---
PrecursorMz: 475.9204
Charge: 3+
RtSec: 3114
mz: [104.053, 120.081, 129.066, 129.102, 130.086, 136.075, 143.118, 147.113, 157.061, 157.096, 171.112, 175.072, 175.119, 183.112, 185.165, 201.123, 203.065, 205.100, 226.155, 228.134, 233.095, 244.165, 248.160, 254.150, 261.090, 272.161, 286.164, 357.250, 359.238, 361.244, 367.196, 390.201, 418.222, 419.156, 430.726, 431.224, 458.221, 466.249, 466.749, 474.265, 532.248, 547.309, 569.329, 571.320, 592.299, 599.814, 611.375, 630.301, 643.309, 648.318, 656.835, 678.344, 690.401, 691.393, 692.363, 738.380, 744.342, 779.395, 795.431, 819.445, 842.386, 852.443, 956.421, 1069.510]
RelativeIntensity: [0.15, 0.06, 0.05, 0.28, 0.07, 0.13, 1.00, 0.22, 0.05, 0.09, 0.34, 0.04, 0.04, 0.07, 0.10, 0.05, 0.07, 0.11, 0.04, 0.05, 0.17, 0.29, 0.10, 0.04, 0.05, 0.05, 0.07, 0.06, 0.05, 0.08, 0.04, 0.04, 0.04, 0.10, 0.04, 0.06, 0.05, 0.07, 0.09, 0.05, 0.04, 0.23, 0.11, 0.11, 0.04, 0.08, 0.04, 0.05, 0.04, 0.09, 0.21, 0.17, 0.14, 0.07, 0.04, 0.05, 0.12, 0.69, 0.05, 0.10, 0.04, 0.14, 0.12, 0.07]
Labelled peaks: F immonium at 120.081, y1-H2O at 129.102, y1-NH3 at 130.086, y1 at 147.113, y2-H2O at 226.155, b2 at 228.134, y2 at 244.165, y3 at 357.250, y5 at 569.329, y10++ at 599.814, y11-NH3++ at 648.318, y11++ at 656.835, b9 at 1069.510
Plausible peptides:
- INNFRPDPDLPK: near certain, 99%
Monoisotopic mass: 1424.7412 Da
Share of listed intensity explained: 22%
Bond coverage: 6 of 11
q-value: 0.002
Measured neutral mass: 1424.739 Da
Probably co-isolated: AVTMADITK, charge 2, m/z 475.25; its peaks: b2 at 171.112, y2 at 248.160, b3 at 272.161, y3 at 361.244, y5 at 547.309, y6 at 678.344, y7 at 779.395

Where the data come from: Digestion enzyme: trypsin. Fragment spectra were generated by HCD and measured on Orbitrap Exploris 480.